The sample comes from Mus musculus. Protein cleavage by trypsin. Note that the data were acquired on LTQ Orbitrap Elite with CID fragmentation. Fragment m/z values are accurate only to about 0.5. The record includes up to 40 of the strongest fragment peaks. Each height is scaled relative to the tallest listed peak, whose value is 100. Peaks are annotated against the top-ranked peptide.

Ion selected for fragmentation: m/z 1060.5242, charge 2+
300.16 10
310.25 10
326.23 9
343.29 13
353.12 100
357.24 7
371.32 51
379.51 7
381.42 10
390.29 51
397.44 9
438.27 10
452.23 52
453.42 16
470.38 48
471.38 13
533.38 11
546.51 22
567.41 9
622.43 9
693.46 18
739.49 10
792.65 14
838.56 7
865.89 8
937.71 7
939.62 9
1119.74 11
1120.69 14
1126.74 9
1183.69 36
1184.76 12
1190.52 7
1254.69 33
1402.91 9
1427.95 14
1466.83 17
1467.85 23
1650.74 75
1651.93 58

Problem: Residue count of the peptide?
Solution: Its length is 20 residues.

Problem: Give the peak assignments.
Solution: y3 +NEK (390.29) | y5 +GV (546.51) | y6 +M[Oxidation] (693.46) | y7 +V (792.65) | y8 +F (939.62) | y10 +PM[Oxidation] (1183.69) | y11 +A (1254.69) | y13 +PD (1466.83) | y15 +PS (1650.74) | b5 (470.38) | b6 +P (567.41) | b10 (937.71) | b14 (1427.95) | b4-H2O (381.42) | a4 (371.32) | a9 (838.56) | y10 iso1 (1184.76) | y15 iso1 (1651.93)

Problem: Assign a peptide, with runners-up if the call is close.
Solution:
#1 VVVTAPSPDAPM[Oxidation]FVM[Oxidation]GVNEK	firm, 99%

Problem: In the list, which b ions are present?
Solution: b5, b6, b10 and b14.

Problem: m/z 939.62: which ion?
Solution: What appears at m/z 939.62 is y8, namely the last 8 residues (FVMGVNEK), charge 1+.

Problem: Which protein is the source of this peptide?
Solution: Glyceraldehyde-3-phosphate dehydrogenase, testis-specific (Gapdhs, Q64467), residues 222 to 241.

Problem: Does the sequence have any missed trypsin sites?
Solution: It has none.